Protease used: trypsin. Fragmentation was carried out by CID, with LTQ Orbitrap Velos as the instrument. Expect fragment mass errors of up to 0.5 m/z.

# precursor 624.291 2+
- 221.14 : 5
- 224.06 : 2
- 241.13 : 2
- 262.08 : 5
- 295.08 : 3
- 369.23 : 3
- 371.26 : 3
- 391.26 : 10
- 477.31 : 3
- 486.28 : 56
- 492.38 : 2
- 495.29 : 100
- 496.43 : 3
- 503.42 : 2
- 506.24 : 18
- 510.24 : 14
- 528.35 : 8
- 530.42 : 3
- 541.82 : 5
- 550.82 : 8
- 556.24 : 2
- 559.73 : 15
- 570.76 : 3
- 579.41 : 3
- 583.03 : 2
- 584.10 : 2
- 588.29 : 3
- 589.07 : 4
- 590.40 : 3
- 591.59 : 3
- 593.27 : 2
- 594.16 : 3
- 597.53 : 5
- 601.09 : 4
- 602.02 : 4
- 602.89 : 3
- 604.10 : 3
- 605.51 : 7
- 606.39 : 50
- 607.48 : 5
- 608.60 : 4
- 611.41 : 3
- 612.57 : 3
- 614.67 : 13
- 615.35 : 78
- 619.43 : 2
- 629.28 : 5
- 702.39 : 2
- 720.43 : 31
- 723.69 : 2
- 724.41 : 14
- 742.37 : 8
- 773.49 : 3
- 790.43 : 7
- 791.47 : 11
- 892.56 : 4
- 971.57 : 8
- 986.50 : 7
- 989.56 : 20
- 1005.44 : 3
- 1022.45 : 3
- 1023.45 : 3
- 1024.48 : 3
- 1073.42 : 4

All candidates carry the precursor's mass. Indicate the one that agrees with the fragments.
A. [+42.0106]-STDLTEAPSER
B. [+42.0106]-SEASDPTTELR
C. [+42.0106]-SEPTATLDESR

Answer C: [+42.0106]-SEPTATLDESR.

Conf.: almost certain, 99%
Interpreted peaks:
241.13: b2-H2O
391.26: y3
486.28: y9-H2O++
495.29: y9++
506.24: y4
510.24: b5-H2O
528.35: b5
550.82: y10-H2O++
559.73: y10++
611.41: b6-H2O
615.35: precursor-H2O++
619.43: y5
629.28: b6
702.39: y6-H2O
720.43: y6
724.41: b7-H2O
742.37: b7
773.49: y7-H2O
791.47: y7
892.56: y8
971.57: y9-H2O
986.50: b9
989.56: y9